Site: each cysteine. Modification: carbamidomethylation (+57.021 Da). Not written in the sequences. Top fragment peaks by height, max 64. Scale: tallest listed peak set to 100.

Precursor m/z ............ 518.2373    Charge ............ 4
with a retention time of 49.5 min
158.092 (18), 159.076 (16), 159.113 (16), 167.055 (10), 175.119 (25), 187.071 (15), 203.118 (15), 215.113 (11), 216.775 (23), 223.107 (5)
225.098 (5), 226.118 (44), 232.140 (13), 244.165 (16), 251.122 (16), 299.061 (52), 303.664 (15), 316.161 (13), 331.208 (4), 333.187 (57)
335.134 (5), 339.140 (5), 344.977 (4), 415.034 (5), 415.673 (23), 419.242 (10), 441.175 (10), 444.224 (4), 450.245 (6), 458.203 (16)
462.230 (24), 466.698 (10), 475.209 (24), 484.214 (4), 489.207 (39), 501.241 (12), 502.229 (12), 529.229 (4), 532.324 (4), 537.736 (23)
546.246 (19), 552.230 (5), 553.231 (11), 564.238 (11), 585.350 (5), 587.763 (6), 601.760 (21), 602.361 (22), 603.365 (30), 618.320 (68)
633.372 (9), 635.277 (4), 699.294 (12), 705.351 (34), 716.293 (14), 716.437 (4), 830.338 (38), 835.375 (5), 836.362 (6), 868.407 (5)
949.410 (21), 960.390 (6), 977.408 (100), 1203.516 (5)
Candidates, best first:
  FMHHYNFPQYSVGETGR (secure)
PTMs: none
Error: -0.6 ppm
Bond coverage: 12 of 16
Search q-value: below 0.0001
From protein: Polyribonucleotide nucleotidyltransferase (pnp, Q8DWB2)
Residues: 379-395
Taxon: Streptococcus mutans
Residues whose order the peaks leave open: F1-H4, V12-G13
Fragment matches: b(7) = 977.408 | y(6) = 618.320 | y(3) = 333.187 | internal PQ = 226.118 | b(7)++ = 489.207 | b(6) = 830.338 | y(7) = 705.351 | y(1) = 175.119 | y(4) = 462.230 | b(6)++ = 415.673 | b(8)++ = 537.736 | b(9)++ = 601.760 | a(7) = 949.410 | y(1)-NH3 = 158.092 | internal TG = 159.076 | a(2) = 251.122 | internal GE = 187.071 | b(5) = 716.293 | y(2) = 232.140 | y(3)-NH3 = 316.161 | y(5)-H2O = 501.241 | y(5)-NH3 = 502.229 | y(2)-NH3 = 215.113 | b(4) = 553.231 | internal HHYN = 552.230 | y(8) = 868.407 | y(4)-NH3++ = 223.107
Looks chimeric with: RYDEATGETLLMR (3+), giving y(3) = 419.242 | y(4) = 532.324 | b(4) = 564.238 | y(5) = 633.372 | b(5) = 635.277

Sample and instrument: The analysed material came from Streptococcus mutans serotype C. Sample details: material: cytoplasmic membrane; medium: Terleckyj defined medium; genotype: wild type. Proteolysis was carried out with trypsin. The instrument was Q Exactive HF.